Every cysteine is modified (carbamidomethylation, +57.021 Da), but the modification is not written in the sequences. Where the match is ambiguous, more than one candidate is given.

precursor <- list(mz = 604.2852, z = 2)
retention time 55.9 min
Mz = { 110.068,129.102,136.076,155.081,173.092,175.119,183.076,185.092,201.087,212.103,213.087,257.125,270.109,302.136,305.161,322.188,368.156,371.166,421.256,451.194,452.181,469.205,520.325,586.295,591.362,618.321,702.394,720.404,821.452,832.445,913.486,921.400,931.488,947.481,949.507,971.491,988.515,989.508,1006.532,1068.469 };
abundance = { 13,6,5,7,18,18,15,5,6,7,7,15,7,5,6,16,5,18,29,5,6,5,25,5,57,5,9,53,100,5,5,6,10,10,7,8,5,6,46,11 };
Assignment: MEDTLNSIER (prob. 90%)
Modified residues: none; Chemical formula: C48H82N14O20S; Calculated mass: 1206.5551 Da; Precursor mass error: +0.7 ppm; Bond coverage: 4 of 9; Precursor neutral mass: 1206.556 Da
Annotated peaks: {"y1 +R": 175.12, "y5": 618.32, "y7 +TL": 832.45, "y8 +D": 947.48}
Apparently also in the isolation window: EAGQTEAVVFR (2+, m/z 603.81): b2 201.09, y2 322.19, y3 421.26, y4 520.33, y5 591.36, y6 720.40, y7 821.45, y8 949.51, y9 1006.53

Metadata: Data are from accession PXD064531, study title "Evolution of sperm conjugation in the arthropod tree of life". Recorded for this sample: organism: Cuerna striata; material: spermatostyles (pooled from several males); extract: SDS-PAGE gel slice, in-gel tryptic digest; fraction: gel slice 4. The digest was prepared with trypsin. The instrument used was Orbitrap Fusion Lumos.